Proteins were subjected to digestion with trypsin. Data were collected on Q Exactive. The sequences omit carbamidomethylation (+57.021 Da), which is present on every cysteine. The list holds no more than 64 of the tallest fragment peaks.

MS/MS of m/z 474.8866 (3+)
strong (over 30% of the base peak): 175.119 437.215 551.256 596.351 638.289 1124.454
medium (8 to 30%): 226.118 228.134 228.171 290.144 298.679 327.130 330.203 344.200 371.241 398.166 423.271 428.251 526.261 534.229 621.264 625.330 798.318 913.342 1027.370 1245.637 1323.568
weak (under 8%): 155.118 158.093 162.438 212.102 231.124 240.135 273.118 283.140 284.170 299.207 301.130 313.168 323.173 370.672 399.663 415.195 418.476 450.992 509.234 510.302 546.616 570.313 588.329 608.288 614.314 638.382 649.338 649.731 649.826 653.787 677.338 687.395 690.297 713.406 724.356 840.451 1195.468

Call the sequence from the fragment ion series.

Precursor m/z = 474.8866, charge = 3+, neutral mass = 1421.638 Da.

The y series is read from the C-terminus and starts from water plus a proton (19.018):
y1 175.119: +156.101 = R
y2 290.144: +115.025 = D
y3 437.215: +147.071 = F
y4 551.256: +114.041 = N
y5 638.289: +87.033 = S
y6 798.318: +160.029 = C(+57.02)
y7 913.342: +115.024 = D
y8 1027.370: +114.028 = N
y10 1195.468: +168.098 = a gap that fits A + P (order open)
y11 1323.568: +128.100 = K
Last y ion to whole peptide (MH+): 99.08 = V

b series, N-terminal residue first, counted from a proton (1.007):
b2 228.171: +227.164 = a gap that fits K + V (order open)
b3 299.207: +71.036 = A
b5 510.302: +211.095 = a gap that fits N + P (order open)
b6 625.330: +115.028 = D

Across the two ladders, b 299.207 to the complement of y 1027.370: 97.08 = P

The sequence assigned to this spectrum is VKAPNDCSNFDR, and its computed mass is 1421.636 Da.

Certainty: 99%
Explained peaks: 175.119 (y1) | 290.144 (y2) | 437.215 (y3) | 551.256 (y4) | 638.289 (y5) | 798.318 (y6) | 399.663 (y6++) | 913.342 (y7) | 1027.370 (y8) | 1124.454 (y9) | 1195.468 (y10) | 1323.568 (y11) | 228.171 (b2) | 299.207 (b3) | 510.302 (b5) | 625.330 (b6) | 313.168 (b6++) | 158.093 (y1-NH3) | 273.118 (y2-NH3) | 534.229 (y4-NH3) | 621.264 (y5-NH3) | 653.787 (y11-NH3++) | 212.102 (internal-PN) | 283.140 (internal-APN) | 327.130 (internal-PND) | 398.166 (internal-APND)